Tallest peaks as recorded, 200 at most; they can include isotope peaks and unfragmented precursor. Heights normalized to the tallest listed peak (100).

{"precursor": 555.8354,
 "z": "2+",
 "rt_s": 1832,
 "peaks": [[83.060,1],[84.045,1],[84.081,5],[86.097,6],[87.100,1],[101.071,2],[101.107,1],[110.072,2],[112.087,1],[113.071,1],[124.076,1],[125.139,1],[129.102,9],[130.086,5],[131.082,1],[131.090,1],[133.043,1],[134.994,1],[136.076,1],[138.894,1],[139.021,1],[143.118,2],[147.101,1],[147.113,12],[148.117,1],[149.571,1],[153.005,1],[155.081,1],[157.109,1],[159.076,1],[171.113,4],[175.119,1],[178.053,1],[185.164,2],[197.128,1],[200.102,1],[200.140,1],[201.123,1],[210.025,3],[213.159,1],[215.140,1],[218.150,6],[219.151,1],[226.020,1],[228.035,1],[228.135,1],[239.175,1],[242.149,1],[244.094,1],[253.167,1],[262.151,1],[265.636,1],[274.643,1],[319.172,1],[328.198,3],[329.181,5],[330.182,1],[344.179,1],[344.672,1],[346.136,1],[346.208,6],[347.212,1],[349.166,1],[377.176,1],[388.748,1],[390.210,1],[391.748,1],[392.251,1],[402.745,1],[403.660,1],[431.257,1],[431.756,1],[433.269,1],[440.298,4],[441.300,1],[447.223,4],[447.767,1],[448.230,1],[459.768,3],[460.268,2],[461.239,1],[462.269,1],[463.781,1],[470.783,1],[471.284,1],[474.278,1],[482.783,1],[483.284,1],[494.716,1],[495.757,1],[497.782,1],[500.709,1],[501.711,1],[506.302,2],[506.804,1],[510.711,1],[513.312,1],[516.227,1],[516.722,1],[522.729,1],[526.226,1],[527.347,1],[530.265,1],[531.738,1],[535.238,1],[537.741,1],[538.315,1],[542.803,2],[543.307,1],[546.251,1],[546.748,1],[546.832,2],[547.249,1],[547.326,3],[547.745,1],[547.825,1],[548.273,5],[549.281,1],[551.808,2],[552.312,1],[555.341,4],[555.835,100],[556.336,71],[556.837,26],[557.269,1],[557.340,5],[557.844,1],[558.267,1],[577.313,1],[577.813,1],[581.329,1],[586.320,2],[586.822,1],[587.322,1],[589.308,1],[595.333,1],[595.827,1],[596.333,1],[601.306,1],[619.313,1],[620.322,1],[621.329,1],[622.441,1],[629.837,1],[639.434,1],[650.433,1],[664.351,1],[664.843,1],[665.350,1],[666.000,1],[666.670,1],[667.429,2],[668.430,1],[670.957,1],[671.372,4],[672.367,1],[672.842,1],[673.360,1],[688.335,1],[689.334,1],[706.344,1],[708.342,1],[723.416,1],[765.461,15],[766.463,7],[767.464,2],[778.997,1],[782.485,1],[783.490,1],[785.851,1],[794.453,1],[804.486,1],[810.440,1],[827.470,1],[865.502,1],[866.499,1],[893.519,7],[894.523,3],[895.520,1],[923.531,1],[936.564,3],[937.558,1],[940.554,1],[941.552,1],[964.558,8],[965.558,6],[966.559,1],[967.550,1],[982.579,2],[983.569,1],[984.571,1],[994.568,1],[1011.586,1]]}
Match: VAIRPLDQAK
Reliability: high
PTMs: none | Mass error: +0.5 ppm | Share of listed intensity explained: 79% | From protein: Chromophore lyase CpcT/CpeT (cpcT, P74371) | Taxon: Synechocystis sp. | Order not fixed by the main ion series: P5-L6
Marked peaks: 84.045 [immonium Q-NH3]; 84.081 [immonium K-NH3]; 86.097 [immonium L/I]; 87.100 [immonium L/I iso1]; 101.071 [immonium Q]; 101.107 [immonium K]; 112.087 [immonium R-NH3]; 129.102 [y1-H2O]; 130.086 [y1-NH3]; 131.090 [y1-NH3 iso1]; 143.118 [a2]; 147.113 [y1]; 148.117 [y1 iso1]; 171.113 [b2]; 200.102 [int(QA)]; 200.140 [y2-H2O]; 201.123 [y2-NH3]; 218.150 [y2]; 219.151 [y2 iso1]; 244.094 [int(DQ)]; 328.198 [y3-H2O]; 329.181 [y3-NH3]; 330.182 [y3-NH3 iso1]; 346.208 [y3]; 347.212 [y3 iso1]; 440.298 [b4]; 441.300 [b4 iso1]; 461.239 [y4]; 462.269 [y8-NH3^2]; 470.783 [y8^2]; 471.284 [y8^2 iso1]; 482.783 [b9^2]; 506.302 [y9^2]; 506.804 [y9^2 iso1]; 546.832 [prec-H2O^2]; 547.326 [prec-NH3^2]; 547.825 [prec-NH3^2 iso1]; 555.835 [prec^2]; 556.336 [prec^2 iso1]; 556.837 [prec^2 iso2]; 557.340 [prec^2 iso3]; 622.441 [a6]; 650.433 [b6]; 671.372 [y6]; 765.461 [b7]; 766.463 [b7 iso1]; 767.464 [b7 iso2]; 810.440 [y7-NH3]; 827.470 [y7]; 893.519 [b8]; 894.523 [b8 iso1]; 895.520 [b8 iso2]; 923.531 [y8-NH3]; 936.564 [a9]; 940.554 [y8]; 941.552 [y8 iso1]; 964.558 [b9]; 965.558 [b9 iso1]; 966.559 [b9 iso2]; 994.568 [y9-NH3]; 1011.586 [y9]

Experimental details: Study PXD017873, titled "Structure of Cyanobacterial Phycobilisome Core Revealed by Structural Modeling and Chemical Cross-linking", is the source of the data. Biological source: Synechocystis sp. PCC 6803 substr. GT-S. The study aims to model the structure of the cyanobacterial phycobilisome core and its coupling to the photosystems. Isolated phycobilisome core preparations were cross-linked with an isotope-coded cross-linker, and the cross-links were identified by mass spectrometry. The cross-link restraints were combined with homology modeling. Recorded for this sample: treatment: BS3 chemical cross-linking. The proteins underwent trypsin digestion. Instrument of acquisition: Q Exactive HF.